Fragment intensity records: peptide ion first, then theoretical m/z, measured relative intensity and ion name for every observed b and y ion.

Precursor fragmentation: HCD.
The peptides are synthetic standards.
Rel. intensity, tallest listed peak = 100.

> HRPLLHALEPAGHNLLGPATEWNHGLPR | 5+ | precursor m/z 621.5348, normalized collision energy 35
BEGIN PEAKS
    131.078 15 = b3+++
    175.119 62 = y1
    272.172 42 = y2
    290.172 16 = y5++
    377.727 77 = b6++
    385.256 13 = y3
    413.246 83 = b7++
    440.233 23 = y7++
    442.277 47 = y4
    469.788 21 = b8++
    477.265 40 = b13+++
    515.280 100 = b14+++
    534.309 52 = b9++
    552.974 18 = b15+++
    555.278 20 = y9++
    579.336 32 = y5
    617.388 58 = b5
    639.323 46 = y11++
    646.865 38 = b12++
    667.834 61 = y12++
    679.685 24 = y19+++
    693.379 38 = y6
    724.376 39 = y13++
    879.458 26 = y7
    1008.501 26 = y8
    1109.549 19 = y9
END PEAKS

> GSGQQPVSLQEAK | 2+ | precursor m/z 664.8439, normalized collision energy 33
BEGIN PEAKS
    145.061 8 = b2
    147.113 4 = y1
    202.082 1 = b3
    218.150 8 = y2
    330.141 17 = b4
    347.193 2 = y3
    436.248 4 = y8++
    458.199 10 = b5
    475.251 9 = y4
    500.277 1 = y9++
    588.335 6 = y5
    636.333 2 = y12++
    675.367 23 = y6
    774.436 6 = y7
    871.488 100 = y8
    999.547 7 = y9
    1184.627 1 = y11
END PEAKS

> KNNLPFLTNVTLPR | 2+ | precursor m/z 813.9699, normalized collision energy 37
BEGIN PEAKS
    175.119 6 = y1
    243.145 5 = b2
    272.172 10 = y2
    357.188 5 = b3
    385.256 3 = y3
    470.272 5 = b4
    486.303 5 = y4
    579.338 1 = y10++
    585.372 2 = y5
    699.415 4 = y6
    714.393 1 = b6
    800.462 10 = y7
    913.547 7 = y8
    1042.568 1 = b9
    1060.615 8 = y9
    1141.636 1 = b10
    1157.668 100 = y10
    1270.752 7 = y11
    1384.795 7 = y12
    1498.838 5 = y13
END PEAKS